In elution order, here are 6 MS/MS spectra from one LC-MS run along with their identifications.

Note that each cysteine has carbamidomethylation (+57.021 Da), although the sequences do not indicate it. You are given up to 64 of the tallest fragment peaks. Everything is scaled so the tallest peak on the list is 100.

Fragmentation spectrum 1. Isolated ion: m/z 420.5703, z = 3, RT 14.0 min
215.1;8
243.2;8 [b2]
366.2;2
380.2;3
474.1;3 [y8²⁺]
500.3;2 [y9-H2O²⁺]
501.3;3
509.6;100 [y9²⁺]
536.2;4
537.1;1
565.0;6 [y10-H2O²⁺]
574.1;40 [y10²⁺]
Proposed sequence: IEADRLQTVSK (very likely)
Backbone bonds with an ion: 3 of 10

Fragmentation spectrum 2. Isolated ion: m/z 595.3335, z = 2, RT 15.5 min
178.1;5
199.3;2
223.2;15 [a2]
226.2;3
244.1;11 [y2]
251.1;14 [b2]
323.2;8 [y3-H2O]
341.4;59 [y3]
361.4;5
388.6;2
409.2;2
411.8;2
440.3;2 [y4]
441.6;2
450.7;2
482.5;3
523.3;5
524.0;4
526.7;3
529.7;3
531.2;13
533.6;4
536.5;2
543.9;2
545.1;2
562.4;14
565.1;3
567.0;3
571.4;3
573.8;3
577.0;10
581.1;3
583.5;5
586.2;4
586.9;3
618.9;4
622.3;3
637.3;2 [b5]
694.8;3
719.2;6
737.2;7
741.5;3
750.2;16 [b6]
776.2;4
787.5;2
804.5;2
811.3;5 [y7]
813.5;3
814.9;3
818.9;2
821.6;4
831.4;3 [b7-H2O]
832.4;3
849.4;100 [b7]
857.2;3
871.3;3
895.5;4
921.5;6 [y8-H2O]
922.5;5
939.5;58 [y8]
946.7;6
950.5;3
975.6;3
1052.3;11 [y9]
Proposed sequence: HIQEEIVPPK (near certain)
Backbone bonds with an ion: 7 of 9

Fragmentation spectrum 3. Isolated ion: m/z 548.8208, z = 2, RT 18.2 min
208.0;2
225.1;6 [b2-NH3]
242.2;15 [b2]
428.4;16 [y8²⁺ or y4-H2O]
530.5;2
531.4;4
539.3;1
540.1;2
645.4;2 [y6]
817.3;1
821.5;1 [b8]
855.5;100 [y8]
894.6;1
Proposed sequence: LQPIAQVAEK (very likely)
Backbone bonds with an ion: 3 of 9

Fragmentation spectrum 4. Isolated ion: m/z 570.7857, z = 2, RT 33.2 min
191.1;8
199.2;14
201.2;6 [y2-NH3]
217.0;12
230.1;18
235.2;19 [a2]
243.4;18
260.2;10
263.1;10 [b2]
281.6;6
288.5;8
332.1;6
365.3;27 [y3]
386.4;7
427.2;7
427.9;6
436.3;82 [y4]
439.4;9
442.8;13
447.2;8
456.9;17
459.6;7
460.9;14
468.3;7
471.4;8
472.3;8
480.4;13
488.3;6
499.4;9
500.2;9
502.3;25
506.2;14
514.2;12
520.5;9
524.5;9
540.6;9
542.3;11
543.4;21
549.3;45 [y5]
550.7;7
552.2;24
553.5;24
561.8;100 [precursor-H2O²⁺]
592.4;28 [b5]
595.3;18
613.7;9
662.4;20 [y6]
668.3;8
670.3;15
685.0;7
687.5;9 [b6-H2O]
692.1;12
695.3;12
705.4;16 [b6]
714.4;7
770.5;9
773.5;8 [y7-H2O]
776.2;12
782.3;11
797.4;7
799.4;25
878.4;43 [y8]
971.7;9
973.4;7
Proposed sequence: DFSEIIAM(+15.99)AK (near certain)
Backbone bonds with an ion: 5 of 9

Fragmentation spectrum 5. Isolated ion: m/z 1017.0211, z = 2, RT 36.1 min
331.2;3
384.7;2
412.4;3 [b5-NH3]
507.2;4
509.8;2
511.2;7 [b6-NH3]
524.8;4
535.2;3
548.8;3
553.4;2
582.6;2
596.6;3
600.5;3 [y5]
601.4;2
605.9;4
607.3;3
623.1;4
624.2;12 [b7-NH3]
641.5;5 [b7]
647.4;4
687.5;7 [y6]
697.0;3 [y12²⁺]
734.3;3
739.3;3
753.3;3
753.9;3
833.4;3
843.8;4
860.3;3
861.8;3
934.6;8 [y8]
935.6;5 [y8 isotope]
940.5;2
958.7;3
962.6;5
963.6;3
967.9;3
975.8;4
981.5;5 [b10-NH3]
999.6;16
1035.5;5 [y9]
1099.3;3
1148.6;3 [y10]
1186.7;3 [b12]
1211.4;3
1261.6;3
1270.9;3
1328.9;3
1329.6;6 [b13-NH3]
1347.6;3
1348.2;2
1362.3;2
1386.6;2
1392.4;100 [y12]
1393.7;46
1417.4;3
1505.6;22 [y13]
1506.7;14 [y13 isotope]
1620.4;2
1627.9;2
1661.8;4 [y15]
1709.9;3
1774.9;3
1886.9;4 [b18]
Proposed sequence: VTNGGVLPM(+15.99)ITSCSPGWIK (very likely)
Backbone bonds with an ion: 10 of 18

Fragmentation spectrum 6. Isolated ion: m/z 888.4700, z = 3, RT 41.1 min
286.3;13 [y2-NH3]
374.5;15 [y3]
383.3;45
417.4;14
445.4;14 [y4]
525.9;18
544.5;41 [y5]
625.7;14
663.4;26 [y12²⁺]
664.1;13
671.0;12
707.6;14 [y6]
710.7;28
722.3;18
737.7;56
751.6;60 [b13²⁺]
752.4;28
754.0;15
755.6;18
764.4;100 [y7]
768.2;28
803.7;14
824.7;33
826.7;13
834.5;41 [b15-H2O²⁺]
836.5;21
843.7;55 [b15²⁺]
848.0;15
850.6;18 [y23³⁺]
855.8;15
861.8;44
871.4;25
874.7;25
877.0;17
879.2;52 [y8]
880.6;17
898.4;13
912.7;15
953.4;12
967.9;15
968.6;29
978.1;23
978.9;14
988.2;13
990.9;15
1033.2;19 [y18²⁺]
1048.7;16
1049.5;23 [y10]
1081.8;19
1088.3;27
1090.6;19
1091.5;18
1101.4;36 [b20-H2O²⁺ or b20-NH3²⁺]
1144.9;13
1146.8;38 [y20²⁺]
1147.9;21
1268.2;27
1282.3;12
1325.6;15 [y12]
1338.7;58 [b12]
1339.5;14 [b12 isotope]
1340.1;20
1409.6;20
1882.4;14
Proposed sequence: NSGLINPERIEDYLAVDGYVAARK (near certain)
Backbone bonds with an ion: 13 of 23

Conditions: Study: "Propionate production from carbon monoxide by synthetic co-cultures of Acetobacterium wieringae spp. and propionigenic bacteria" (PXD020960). The study covers Acetobacterium wieringae and Anaerotignum neopropionicum DSM 3847. The study asks how a synthetic co-culture of the carboxydotrophic acetogen Acetobacterium wieringae strain JM and the propionigenic Anaerotignum neopropionicum converts carbon monoxide into propionate. Co-cultures grown on CO with acetate were sampled for proteomics at the acetogenic phase (day 4) and at later propionigenic phases (days 11 and 15); gel lanes were cut into slices and measured separately. Cell pellets lysed in SDS buffer with sonication; 60 µg protein run shortly on SDS-PAGE, lane cut into four slices, reduced, alkylated, in-gel trypsin digested, C18 cleanup; nanoLC C18 reversed phase, LTQ-Orbitrap XL positive mode, data-dependent CID MS/MS, label-free quantitation. Recorded for this sample: strain: Acetobacterium wieringae strain JM + Anaerotignum neopropionicum DSM 3847; material: cell pellet; treatment: carbon monoxide with 20 mM acetate; medium: basal medium with 1 mM formate, 0.1 g/L yeast extract, 20 mM acetate, CO/N2/CO2 (50:30:20) headspace; time: day 4; extract: SDS lysate, in-gel trypsin digest; fraction: gel slice 2. The proteins underwent trypsin digestion. Ion dissociation was performed by CID. Low-resolution MS/MS; allow 0.5 m/z on fragment masses.